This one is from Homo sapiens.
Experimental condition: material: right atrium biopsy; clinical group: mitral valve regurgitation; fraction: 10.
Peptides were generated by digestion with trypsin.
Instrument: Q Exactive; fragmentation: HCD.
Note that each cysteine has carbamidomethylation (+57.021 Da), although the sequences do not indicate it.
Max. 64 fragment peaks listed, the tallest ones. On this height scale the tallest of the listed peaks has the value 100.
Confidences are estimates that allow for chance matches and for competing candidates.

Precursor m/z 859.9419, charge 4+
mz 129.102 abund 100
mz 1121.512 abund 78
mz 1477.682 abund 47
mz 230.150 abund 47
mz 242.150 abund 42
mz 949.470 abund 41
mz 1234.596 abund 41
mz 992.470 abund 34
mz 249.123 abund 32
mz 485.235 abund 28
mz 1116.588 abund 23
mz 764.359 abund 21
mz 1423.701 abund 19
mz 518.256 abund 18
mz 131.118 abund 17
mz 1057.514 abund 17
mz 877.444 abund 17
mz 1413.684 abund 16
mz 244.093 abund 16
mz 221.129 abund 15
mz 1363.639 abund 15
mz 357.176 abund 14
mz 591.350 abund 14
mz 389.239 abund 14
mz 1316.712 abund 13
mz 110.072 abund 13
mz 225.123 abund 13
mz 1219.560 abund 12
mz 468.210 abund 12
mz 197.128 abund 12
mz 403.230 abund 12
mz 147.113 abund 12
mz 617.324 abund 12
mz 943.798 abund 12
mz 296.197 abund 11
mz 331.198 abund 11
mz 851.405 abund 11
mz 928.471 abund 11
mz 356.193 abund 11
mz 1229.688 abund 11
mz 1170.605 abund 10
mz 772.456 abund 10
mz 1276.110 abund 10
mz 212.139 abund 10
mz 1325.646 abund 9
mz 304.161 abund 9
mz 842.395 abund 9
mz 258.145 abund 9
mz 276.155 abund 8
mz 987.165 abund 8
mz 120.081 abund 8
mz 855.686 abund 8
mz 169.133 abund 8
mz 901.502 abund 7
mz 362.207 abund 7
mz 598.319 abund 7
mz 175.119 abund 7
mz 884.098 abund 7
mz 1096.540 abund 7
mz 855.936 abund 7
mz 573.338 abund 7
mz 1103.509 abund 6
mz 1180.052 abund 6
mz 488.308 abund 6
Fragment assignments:
* 147.11 = y1
* 276.16 = y2
* 389.24 = y3
* 488.31 = y4
* 772.46 = y7
* 901.50 = y8
* 1116.59 = y10
* 1316.71 = y12
* 1219.56 = y21²⁺
* 1276.11 = y22²⁺
* 1325.65 = y23²⁺
* 884.10 = y23³⁺
* 1423.70 = y25²⁺
* 949.47 = y25³⁺
* 987.17 = y26³⁺
* 230.15 = b2
* 331.20 = b3
* 591.35 = b5
* 129.10 = y1-H2O
* 258.15 = y2-H2O
* 212.14 = b2-H2O
* 573.34 = b5-H2O
* 855.69 = prec-NH3⁴⁺
* 296.20 = PVV internal
* 357.18 = IEN internal
* 362.21 = TFL internal
* 110.07 = Imm-H
* 120.08 = Imm-F
* 855.94 = prec-NH3⁴⁺ iso1
Match: TKTFLPVVLSCHDEIENHSLSQEGNLVLEK [99%]
Matched intensity: 42% | Cleavages seen: 15 of 29 | Source protein: Cardiomyopathy-associated protein 5 (CMYA5, Q8N3K9) | Protein's organism: Homo sapiens | Precursor neutral mass: 3435.738 Da
Likely also present: LQNEIEDLM(+15.99)VDVER/2 at m/z 859.92, with y1 175.12, b2 242.15, y2 304.16, b3 356.19, y3 403.23, b4 485.24, y4 518.26, b5 598.32, y5 617.32, y6 764.36, y7 877.44, y8 992.47, y9 1121.51, y10 1234.60, y11 1363.64, y12 1477.68